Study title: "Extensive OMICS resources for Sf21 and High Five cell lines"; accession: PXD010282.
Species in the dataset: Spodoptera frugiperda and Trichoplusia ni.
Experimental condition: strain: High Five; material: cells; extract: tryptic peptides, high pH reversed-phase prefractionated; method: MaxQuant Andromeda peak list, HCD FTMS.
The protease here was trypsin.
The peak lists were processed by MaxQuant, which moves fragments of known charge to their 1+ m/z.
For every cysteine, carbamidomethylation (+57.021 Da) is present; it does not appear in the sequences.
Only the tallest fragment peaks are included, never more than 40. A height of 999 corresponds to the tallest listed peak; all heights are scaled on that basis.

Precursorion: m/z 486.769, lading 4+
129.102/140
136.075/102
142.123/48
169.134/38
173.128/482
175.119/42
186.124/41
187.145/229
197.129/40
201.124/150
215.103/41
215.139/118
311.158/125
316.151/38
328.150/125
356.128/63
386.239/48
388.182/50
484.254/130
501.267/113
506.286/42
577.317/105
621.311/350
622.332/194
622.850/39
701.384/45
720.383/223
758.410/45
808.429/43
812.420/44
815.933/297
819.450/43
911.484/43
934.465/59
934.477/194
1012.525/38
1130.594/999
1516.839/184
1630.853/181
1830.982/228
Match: LTVDSGKLPVDVVHRPPD
Estimated confidence: 99%
Molecular formula: C86H142N24O27
Calculated monoisotopic mass: 1943.0476 Da
Backbone bonds with an ion: 12 of 17
Taxon: Trichoplusia ni
Precursor neutral mass: 1943.047 Da
Residues whose order the peaks leave open: S5-K7, P9-V10, P16-D18
Interpreted peaks: 173.128 TV-CO internal, 186.124 GK internal, 187.145 a2, 197.129 b2-H2O, 201.124 TV internal, 215.103 VD internal, 215.139 b2, 311.158 y5++, 316.151 TVD internal, 328.150 y3, 386.239 SGKL internal, 388.182 DSGK internal, 484.254 y4, 577.317 y16+++, 621.311 y5, 701.384 b7, 720.383 y6, 758.410 y14++, 815.933 y15++, 819.450 y7, 934.477 y8, 1130.594 y10, 1630.853 y15, 1830.982 y17